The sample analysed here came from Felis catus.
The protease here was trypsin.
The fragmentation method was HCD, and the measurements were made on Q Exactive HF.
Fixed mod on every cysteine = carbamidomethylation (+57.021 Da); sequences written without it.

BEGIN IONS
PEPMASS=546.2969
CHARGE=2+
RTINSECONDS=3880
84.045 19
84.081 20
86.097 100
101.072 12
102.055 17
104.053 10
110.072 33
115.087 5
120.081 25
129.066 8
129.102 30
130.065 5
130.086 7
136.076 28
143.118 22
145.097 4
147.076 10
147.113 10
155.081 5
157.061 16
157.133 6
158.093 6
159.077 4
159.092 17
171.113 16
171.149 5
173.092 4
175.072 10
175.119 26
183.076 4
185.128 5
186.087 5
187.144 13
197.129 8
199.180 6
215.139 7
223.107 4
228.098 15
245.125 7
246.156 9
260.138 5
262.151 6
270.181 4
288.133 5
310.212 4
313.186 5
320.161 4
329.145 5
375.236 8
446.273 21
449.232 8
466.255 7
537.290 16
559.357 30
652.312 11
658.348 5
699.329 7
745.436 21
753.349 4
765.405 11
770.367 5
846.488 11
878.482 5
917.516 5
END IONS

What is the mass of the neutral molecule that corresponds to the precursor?
1090.579 Da; that is (m/z − 1.00728) times 2.

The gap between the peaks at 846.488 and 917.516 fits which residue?
Observed difference: 71.028. Matching residue: alanine (A). Residue mass: 71.037.

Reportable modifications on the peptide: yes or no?
Modifications to report: none.

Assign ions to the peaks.
y1 +R (175.119); y2 +S (262.151); y3 +L (375.236); y4 +A (446.273); y5 +L (559.357); y6 +W (745.436); y7 +T (846.488); y8 +A (917.516); b2 +SS (175.072); y1-NH3 (158.093); y2-NH3 (245.125); b2-H2O (157.061); b3-H2O (228.098); b4-H2O (329.145); a2 (147.076); precursor-H2O(2+) (537.290); AT-CO internal (145.097); AT-H2O internal (155.081); LA-CO internal (157.133); SA internal (159.077); AT internal (173.092); LA internal (185.128); TW-CO internal (260.138); TW internal (288.133); imm. L/I (86.097); imm. W (159.092)

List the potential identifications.
SSATWLALSR (very strong, 99%)

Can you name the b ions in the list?
b2.

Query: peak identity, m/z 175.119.
The annotation at m/z 175.119 is y1, which stands for the last residue (R), charge 1+.

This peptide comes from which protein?
Sodium/potassium-transporting ATPase subunit alpha (ATP1A1, A0ABI8A2Q4), residues 444 to 453.